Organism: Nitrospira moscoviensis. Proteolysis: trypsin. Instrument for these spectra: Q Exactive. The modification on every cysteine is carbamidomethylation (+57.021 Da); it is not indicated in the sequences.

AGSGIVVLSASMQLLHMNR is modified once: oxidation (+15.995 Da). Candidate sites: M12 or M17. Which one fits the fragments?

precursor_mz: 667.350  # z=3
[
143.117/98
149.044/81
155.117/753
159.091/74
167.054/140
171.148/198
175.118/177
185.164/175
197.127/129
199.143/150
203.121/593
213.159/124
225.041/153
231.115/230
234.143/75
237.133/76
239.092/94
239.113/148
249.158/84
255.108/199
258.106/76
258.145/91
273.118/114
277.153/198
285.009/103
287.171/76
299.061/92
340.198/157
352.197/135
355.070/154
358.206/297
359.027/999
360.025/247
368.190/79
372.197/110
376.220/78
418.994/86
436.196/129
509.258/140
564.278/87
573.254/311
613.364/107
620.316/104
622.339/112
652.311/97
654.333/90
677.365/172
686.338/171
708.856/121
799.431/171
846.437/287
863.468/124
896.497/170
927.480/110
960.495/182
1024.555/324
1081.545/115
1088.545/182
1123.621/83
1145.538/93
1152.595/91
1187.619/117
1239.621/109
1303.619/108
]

Assigned site M17: AGSGIVVLSASMQLLHM(ox)NR. What is seen for y3 at 436.196, y4 at 573.254 and y5 at 686.338 fits M17 and does not fit M12.

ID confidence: 99%
Fragment annotation: {"y1": 175.118, "b4-H2O": 255.108, "b4": 273.118, "b5-H2O": 368.190, "y3-CH4SO": 372.197, "y3": 436.196, "y4-CH4SO": 509.258, "y9-H2O++": 564.278, "y4": 573.254, "y11-CH4SO++": 620.316, "y5-CH4SO": 622.339, "y11++": 652.311, "y5": 686.338, "y12++": 708.856, "y7": 927.480, "y10-CH4SO": 1152.595, "y11-CH4SO": 1239.621, "y11": 1303.619}
Likely co-fragmented peptide: VMFSPNHVGAPWLEM(ox)IR, charge 3, m/z 667.33; its peaks: b2 231.115, y5 677.365, y7 960.495, y9 1088.545, y10 1187.619